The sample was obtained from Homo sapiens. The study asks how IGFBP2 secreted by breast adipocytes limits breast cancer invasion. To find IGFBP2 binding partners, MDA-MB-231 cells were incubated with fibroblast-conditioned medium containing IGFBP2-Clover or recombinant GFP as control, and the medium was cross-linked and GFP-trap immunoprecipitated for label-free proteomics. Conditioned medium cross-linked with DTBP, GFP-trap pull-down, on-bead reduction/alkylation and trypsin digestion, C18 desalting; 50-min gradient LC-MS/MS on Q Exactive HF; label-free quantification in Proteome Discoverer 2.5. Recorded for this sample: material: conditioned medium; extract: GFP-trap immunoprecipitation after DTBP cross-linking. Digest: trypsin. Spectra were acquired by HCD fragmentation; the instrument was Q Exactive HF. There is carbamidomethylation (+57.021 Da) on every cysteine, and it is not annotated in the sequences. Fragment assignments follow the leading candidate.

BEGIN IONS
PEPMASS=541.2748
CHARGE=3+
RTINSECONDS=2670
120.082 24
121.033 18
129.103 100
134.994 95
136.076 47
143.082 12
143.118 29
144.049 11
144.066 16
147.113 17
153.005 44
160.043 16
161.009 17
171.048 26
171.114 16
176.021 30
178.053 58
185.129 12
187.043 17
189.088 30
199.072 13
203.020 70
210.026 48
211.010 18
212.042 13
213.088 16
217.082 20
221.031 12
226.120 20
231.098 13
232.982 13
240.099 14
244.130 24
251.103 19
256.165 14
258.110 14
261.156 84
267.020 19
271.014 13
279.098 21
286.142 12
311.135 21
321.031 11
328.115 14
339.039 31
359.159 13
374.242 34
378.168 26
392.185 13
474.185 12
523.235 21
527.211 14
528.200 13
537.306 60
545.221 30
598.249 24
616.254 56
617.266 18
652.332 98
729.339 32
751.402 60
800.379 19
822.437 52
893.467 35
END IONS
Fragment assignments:
- 129.103: y1-H2O
- 652.332: y5
- 261.156: y2
- 537.306: y4
- 751.402: y6
- 616.254: b6
- 822.437: y7
- 136.076: imm Y
- 893.467: y8
- 374.242: y3
- 729.339: b7
- 545.221: b5
- 189.088: a2
- 143.118: int(AV-CO)
- 378.168: int(VDY)
- 244.130: y2-NH3
- 598.249: b6-H2O
- 279.098: int(DY)
- 217.082: b2
- 800.379: b8
- 251.103: int(DY-CO)
- 147.113: y1
- 213.088: int(TE-H2O)
- 171.114: int(AV)
- 240.099: int(EQ-H2O)
- 328.115: b3-H2O
- 527.211: b5-H2O
- 258.110: int(EQ)
- 256.165: int(AAL)
- 199.072: b2-H2O
- 231.098: int(TE)
- 359.159: int(TEQ)
- 392.185: int(DYI)
- 528.200: b5-NH3
- 143.082: int(AA)
- 474.185: b4
- 286.142: int(AVD)
- 185.129: int(AL)
Putative peptide: DTEQAALAAVDYINK - high, 99%
Modified residues: none
Elemental formula: C70H112N18O26
Mass error: +1.9 ppm
Explained intensity: 62%
Cleavages seen: 12 of 14
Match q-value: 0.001
From protein: Alpha-2-HS-glycoprotein (AHSG, P12763)
Position in protein: 36-50
Measured neutral mass: 1620.803 Da
Order not shown by the fragments: D1-T2, E3-Q4